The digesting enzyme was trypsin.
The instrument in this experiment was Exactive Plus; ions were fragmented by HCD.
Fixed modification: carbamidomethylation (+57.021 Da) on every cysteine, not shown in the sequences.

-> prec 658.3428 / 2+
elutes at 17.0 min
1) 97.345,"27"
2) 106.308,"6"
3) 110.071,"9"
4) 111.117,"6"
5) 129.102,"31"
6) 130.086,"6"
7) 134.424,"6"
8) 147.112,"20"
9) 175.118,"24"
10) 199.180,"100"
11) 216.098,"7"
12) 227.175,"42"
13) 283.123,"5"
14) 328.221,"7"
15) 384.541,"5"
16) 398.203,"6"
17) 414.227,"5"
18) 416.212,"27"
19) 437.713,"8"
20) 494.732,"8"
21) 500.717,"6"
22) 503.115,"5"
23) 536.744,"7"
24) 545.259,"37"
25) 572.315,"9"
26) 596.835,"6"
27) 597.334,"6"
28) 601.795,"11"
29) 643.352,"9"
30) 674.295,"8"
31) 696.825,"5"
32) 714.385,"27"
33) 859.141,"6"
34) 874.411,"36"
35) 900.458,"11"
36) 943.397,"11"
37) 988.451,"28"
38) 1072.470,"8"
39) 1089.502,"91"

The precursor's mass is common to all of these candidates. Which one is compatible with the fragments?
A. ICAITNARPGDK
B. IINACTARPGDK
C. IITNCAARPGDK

C - IITNCAARPGDK. Matches among the b and y ions: 6 for A, 9 for B and 15 for C.

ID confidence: 0.99
Peak assignments: {"y1": 147.112, "y4": 416.212, "y5": 572.315, "y6": 643.352, "y7": 714.385, "y8": 874.411, "y8^2": 437.713, "y9": 988.451, "y9^2": 494.732, "y10": 1089.502, "y10^2": 545.259, "y11^2": 601.795, "b2": 227.175, "b3": 328.221, "b8": 900.458, "y1-H2O": 129.102, "y1-NH3": 130.086, "y4-H2O": 398.203, "y10-NH3": 1072.470, "y10-NH3^2": 536.744, "a2": 199.180, "internal TN": 216.098}